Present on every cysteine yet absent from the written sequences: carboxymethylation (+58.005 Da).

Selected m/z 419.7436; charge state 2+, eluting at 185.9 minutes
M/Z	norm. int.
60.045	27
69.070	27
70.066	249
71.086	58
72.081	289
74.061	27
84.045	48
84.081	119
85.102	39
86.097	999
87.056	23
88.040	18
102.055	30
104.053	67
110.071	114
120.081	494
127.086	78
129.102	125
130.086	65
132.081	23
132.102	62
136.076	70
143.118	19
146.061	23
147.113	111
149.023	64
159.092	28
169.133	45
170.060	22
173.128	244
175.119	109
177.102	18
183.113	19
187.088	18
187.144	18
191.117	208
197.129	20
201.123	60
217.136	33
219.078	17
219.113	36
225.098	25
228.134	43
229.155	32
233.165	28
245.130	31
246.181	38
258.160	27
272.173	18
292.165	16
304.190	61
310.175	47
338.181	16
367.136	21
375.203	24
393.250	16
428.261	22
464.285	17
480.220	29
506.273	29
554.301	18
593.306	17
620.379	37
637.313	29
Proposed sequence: AFGVAFVK
Reliability: 98%
Chemical formula: C42H63N9O9
Monoisotopic mass: 837.4749 Da
Backbone bonds with an ion: 5 of 7
Identified fragments:
- imm(V), 72.081
- imm(K-NH3), 84.081
- imm(F), 120.081
- y1-H2O, 129.102
- y1-NH3, 130.086
- y1, 147.113
- a2, 191.117
- b2, 219.113
- internal GVA, 228.134
- y2-NH3, 229.155
- y2, 246.181
- b4, 375.203
- y3, 393.250
- y4, 464.285
- b6, 593.306
- y6, 620.379

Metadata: Species in the dataset: Callithrix jacchus and Mus musculus. Sample conditions: health: normal; time: adult; extract: postsynaptic density fraction. enzyme=trypsin. The peptide ions were fragmented by HCD; the mass spectrometer was Q Exactive HF-X.